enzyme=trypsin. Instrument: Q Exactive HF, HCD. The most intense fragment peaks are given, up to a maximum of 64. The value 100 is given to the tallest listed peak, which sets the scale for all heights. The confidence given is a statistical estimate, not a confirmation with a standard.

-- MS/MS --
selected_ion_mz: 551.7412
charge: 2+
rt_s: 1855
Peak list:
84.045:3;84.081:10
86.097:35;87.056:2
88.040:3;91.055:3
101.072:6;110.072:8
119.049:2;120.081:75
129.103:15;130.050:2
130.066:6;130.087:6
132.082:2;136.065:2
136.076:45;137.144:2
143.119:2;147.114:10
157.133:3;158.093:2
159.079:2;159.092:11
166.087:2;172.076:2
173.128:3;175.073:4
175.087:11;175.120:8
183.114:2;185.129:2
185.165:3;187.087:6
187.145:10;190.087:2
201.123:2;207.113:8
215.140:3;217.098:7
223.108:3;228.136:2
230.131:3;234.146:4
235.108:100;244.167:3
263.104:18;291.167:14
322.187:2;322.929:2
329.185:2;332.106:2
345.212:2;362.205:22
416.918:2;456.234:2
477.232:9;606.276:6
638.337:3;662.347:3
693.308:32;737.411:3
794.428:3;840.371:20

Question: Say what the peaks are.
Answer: 147.114: y1 | 234.146: y2 | 291.167: y3 | 362.205: y4 | 477.232: y5 | 606.276: y6 | 693.308: y7 | 840.371: y8 | 263.104: b2 | 129.103: y1-H2O | 130.087: y1-NH3 | 88.040: a1 | 235.108: a2 | 84.045: imm. E-H2O | 84.081: imm. K-NH3 | 120.081: imm. F

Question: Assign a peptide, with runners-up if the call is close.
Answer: {"DFFSEDAGSK": "99%"}

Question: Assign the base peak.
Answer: m/z 235.108: a2, the first 2 residues (DF), charge 1+, minus CO.

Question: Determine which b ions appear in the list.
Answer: b2.

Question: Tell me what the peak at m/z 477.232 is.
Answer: m/z 477.232: y5, the last 5 residues (DAGSK), charge 1+.